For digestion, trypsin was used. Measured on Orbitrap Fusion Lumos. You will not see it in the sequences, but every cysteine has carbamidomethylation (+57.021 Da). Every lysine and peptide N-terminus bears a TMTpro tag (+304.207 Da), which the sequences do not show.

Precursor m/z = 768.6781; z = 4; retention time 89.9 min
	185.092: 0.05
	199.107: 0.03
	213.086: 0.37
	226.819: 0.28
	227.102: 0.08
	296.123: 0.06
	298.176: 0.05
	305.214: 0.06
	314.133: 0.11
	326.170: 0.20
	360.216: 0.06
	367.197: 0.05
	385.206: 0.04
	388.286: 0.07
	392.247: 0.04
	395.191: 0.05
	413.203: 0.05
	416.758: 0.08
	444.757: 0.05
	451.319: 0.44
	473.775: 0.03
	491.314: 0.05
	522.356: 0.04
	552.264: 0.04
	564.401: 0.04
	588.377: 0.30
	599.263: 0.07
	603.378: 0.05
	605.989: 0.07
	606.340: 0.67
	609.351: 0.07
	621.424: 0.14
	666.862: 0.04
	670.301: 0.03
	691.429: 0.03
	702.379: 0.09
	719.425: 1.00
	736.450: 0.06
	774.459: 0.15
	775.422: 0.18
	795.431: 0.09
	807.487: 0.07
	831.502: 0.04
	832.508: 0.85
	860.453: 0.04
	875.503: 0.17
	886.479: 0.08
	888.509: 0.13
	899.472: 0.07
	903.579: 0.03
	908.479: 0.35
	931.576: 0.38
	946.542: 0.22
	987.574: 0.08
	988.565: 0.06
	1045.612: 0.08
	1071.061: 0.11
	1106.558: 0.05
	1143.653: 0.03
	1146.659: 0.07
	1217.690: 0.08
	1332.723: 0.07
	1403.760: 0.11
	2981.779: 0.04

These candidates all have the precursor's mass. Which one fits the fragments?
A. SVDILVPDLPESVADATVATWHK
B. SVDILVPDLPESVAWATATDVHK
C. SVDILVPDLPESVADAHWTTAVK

Option A.

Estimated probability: 0.99
What each peak is: 185.092 (int(PD-28)); 199.107 (int(PE-28)); 213.086 (int(PD)); 227.102 (int(PE)); 296.123 (int(PES-18)); 305.214 (intact tag); 314.133 (int(PES)); 326.170 (int(PDL)); 392.247 (b1); 413.203 (int(PESV)); 451.319 (y1); 473.775 (y5^2+); 491.314 (b2); 552.264 (int(PDLPE)); 588.377 (y2); 599.263 (int(PESVAD)); 605.989 (y14^3+); 606.340 (b3); 609.351 (y8^2+); 666.862 (y9^2+); 691.429 (a4); 702.379 (y10^2+); 719.425 (b4); 774.459 (y3); 795.431 (y12^2+); 832.508 (b5); 875.503 (y4); 899.472 (y14-18^2+); 903.579 (a6); 908.479 (y14^2+); 931.576 (b6); 946.542 (y5); 1045.612 (y6); 1071.061 (y17^2+); 1143.653 (b8); 1146.659 (y7); 1217.690 (y8); 1332.723 (y9); 1403.760 (y10)